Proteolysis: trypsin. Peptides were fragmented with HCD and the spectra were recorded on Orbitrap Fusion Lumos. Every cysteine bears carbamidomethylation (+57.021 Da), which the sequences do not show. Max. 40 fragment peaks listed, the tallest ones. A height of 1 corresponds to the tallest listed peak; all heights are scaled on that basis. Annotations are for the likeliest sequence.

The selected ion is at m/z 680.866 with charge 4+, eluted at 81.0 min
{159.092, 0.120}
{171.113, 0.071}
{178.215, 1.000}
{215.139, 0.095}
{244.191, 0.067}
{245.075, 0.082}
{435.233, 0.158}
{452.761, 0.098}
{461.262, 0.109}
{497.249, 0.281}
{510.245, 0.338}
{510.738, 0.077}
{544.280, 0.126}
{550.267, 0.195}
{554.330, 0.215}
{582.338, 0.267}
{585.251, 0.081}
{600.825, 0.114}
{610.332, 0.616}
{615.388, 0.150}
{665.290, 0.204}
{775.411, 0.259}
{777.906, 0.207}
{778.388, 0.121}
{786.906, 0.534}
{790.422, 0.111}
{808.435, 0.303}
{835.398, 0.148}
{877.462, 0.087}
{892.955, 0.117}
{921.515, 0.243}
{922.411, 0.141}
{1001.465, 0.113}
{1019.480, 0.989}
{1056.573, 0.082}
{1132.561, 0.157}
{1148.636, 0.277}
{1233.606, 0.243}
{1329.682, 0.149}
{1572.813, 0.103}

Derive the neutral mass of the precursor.
With 1.00728 as the proton mass, (m/z − 1.00728) × 4 = 2719.435 Da.

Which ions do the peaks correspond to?
y3 +YPR 435.233
y4 +D 550.267
y5 +D 665.290
y6 +L 778.388
y7 +G 835.398
y8 +S 922.411
y9 +P 1019.480
y9²⁺ 510.245
y10 +L 1132.561
y11 +T 1233.606
y13 +PK[GG] 1572.813
y13²⁺ 786.906
b5 497.249
b6 +L 610.332
b8 +PT 808.435
b9 +L 921.515
b9²⁺ 461.262
b11 +LN 1148.636
y9-H2O 1001.465
y13-H2O²⁺ 777.906
b8-H2O 790.422
a6 582.338
internal GL 171.113
internal TL 215.139
internal PK[GG]TL 554.330
internal PSGLDD 585.251

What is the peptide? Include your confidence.
* GRDPALPTLLNPK[GG]TLPSGLDDYPR [0.99]

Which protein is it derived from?
Mannosyl-oligosaccharide glucosidase (MOGS, Q13724), residues 564 to 587.

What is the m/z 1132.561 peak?
m/z 1132.561 is assigned as y10, that is, the last 10 residues (LPSGLDDYPR), charge 1+.

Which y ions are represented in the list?
y3, y4, y5, y6, y7, y8, y9, y10, y11 and y13.